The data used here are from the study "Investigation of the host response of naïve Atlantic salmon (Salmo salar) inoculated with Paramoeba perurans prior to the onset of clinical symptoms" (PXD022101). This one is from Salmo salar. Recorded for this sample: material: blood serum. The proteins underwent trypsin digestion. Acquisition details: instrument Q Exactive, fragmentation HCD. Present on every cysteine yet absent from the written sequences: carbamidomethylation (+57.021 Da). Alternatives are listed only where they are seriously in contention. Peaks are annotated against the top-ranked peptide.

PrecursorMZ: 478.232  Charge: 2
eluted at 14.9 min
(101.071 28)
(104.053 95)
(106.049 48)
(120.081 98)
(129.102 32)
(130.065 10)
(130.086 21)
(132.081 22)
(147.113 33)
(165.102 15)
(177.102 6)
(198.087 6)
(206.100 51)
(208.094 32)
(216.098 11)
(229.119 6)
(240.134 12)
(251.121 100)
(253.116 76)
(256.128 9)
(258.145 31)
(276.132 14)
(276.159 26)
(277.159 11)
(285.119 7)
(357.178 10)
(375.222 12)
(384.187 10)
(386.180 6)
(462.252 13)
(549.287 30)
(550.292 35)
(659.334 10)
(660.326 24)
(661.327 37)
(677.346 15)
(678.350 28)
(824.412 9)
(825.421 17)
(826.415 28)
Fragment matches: y1 at 147.113 | y3 at 375.222 | y4 at 462.252 | y5 at 549.287 | y6 at 677.346 | y7 at 824.412 | y1-H2O at 129.102 | y1-NH3 at 130.086 | y2-H2O at 258.145 | y6-H2O at 659.334 | y6-NH3 at 660.326 | a2 at 251.121 | int QS-H2O at 198.087 | int QS at 216.098 | int VE at 229.119 | int FQ at 276.132 | immonium Q at 101.071 | immonium M at 104.053 | immonium F at 120.081
Candidate sequences: {"MFQSSVEK": "secure, 99%"}
Molecular formula: C41H66N10O14S
Calculated monoisotopic mass: 954.4481 Da
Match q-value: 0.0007
Measured neutral mass: 954.449 Da
Residues the ladder does not order: V6-E7